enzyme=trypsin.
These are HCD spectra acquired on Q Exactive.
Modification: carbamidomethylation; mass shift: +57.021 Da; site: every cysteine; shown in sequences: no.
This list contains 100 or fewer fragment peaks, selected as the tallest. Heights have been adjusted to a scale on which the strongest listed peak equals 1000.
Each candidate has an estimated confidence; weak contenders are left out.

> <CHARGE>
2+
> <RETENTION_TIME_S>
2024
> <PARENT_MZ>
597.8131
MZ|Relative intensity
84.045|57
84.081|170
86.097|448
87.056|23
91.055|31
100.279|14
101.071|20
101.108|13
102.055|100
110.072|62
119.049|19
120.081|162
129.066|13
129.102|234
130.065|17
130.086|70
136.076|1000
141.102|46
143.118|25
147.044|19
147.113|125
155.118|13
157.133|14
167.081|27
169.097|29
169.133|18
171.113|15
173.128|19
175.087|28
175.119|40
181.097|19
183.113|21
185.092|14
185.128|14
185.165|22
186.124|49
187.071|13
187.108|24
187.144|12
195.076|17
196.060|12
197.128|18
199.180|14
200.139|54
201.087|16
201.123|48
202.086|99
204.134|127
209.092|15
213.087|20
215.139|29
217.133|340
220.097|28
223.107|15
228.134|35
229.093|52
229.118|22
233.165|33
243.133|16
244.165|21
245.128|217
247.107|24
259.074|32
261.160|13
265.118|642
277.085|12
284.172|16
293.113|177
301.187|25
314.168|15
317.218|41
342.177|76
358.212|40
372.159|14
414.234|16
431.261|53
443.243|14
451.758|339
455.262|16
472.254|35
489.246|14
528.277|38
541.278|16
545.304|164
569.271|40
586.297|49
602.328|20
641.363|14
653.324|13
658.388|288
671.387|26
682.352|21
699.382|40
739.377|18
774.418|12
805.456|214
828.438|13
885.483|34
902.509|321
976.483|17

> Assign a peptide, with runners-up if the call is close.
{"YEPFINNLGK": "confident"}

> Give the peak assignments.
immonium E-H2O	84.045
immonium K-NH3	84.081
immonium L/I	86.097
immonium N	87.056
immonium K	101.108
immonium E	102.055
immonium F	120.081
y1-H2O	129.102
y1-NH3	130.086
immonium Y	136.076
int(LG-CO)	143.118
y1	147.113
int(LG)	171.113
y2-H2O	186.124
y2-NH3	187.108
int(IN-CO)	200.139
y2	204.134
int(PF-CO)	217.133
int(IN)	228.134
int(NN)	229.093
int(FI-CO)	233.165
int(PF)	245.128
int(FI)	261.160
a2	265.118
b2	293.113
y3	317.218
int(INN)	342.177
int(PFI)	358.212
b3-H2O	372.159
y4-NH3	414.234
y4	431.261
y8-NH3 2+	443.243
y8 2+	451.758
int(INNL)	455.262
int(PFIN)	472.254
int(FINN)	489.246
y5-NH3	528.277
y5	545.304
int(PFINN)	586.297
y6-NH3	641.363
y6	658.388
int(PFINNL)	699.382
y7	805.456
y8-NH3	885.483
y8	902.509

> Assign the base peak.
The ion observed at m/z 136.076 is immonium Y. It represents the immonium ion of tyrosine.

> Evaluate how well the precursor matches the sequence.
Referenced to the computed m/z of 597.8113, the error is +3.0 ppm.